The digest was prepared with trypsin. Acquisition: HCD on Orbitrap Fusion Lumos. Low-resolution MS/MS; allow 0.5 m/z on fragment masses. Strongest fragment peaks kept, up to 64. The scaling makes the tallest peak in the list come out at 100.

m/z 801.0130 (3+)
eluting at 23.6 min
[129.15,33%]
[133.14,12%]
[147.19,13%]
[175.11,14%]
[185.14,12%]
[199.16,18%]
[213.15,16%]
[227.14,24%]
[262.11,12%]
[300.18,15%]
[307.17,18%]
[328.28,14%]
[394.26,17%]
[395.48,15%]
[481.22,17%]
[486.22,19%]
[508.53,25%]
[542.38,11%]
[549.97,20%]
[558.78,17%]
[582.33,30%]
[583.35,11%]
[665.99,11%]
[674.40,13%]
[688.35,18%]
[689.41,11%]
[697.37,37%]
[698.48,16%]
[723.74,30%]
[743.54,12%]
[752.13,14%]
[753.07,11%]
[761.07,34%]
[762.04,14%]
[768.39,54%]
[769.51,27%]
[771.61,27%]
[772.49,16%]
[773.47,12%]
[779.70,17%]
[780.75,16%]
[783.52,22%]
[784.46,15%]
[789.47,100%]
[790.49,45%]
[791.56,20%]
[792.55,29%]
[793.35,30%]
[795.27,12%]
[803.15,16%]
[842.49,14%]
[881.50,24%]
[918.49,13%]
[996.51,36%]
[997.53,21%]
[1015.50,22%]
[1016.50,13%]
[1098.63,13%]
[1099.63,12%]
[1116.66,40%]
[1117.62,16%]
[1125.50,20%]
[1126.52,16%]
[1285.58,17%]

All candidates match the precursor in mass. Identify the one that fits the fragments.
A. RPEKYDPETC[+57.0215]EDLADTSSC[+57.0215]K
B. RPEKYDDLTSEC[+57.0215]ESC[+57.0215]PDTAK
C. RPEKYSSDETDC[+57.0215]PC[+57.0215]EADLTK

A, which is RPEKYDPETC[+57.0215]EDLADTSSC[+57.0215]K. For the b and y ions, the match counts are 19 for A, 4 for B and 4 for C.

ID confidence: 99%
Ion assignments: 129.15 a(1) or y(1)-H2O; 147.19 y(1); 307.17 y(2); 394.26 y(3); 481.22 y(4); 508.53 b(8)++; 558.78 b(9)++; 582.33 y(5); 583.35 y(5) isotope; 674.40 b(5); 697.37 y(6); 698.48 y(6) isotope; 761.07 b(12)++; 768.39 y(7); 769.51 y(7) isotope; 789.47 b(6); 790.49 b(6) isotope; 795.27 precursor-H2O+++; 881.50 y(8); 996.51 y(9); 1015.50 b(8); 1016.50 b(8) isotope; 1098.63 b(9)-H2O; 1116.66 b(9); 1117.62 b(9) isotope; 1125.50 y(10); 1126.52 y(10) isotope; 1285.58 y(11)